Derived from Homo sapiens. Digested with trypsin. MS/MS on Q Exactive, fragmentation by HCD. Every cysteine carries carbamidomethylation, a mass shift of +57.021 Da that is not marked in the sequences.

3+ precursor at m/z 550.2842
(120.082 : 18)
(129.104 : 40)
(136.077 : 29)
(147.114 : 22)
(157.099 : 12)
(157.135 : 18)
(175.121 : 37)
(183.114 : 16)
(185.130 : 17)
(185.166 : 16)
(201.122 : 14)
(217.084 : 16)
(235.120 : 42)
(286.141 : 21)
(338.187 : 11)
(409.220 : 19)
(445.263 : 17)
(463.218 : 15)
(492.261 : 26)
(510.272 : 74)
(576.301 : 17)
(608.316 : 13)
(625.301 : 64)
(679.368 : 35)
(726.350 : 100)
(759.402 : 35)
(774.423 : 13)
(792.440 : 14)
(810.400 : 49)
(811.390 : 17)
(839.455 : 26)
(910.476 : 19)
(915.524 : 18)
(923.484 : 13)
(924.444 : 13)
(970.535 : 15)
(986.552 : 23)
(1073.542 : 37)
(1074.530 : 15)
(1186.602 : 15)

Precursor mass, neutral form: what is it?
The calculation (m/z − 1.00728) × 3 returns 1647.831 Da.

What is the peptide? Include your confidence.
MPPHIYAITDTAYR
Probability correct: 99%
Could also be: none found

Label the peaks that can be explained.
136.077  imm(Y)
157.135  internal-AI-CO
175.121  y1
185.130  internal-AI
217.084  internal-TD
235.120  internal-PH
338.187  y2
409.220  y3
445.263  internal-PPHI
463.218  b4
492.261  y4-H2O
510.272  y4
576.301  b5
625.301  y5
679.368  internal-PPHIYA
726.350  y6
759.402  y13++
810.400  b7
910.476  y8
923.484  b8
1073.542  y9
1186.602  y10

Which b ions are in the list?
b4, b5, b7 and b8.

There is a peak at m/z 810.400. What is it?
The peak at m/z 810.400 is assigned to b7, which represents the first 7 residues (MPPHIYA), charge 1+.

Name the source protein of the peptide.
Myosin-9 (MYH9, P35579), residues 146 to 159.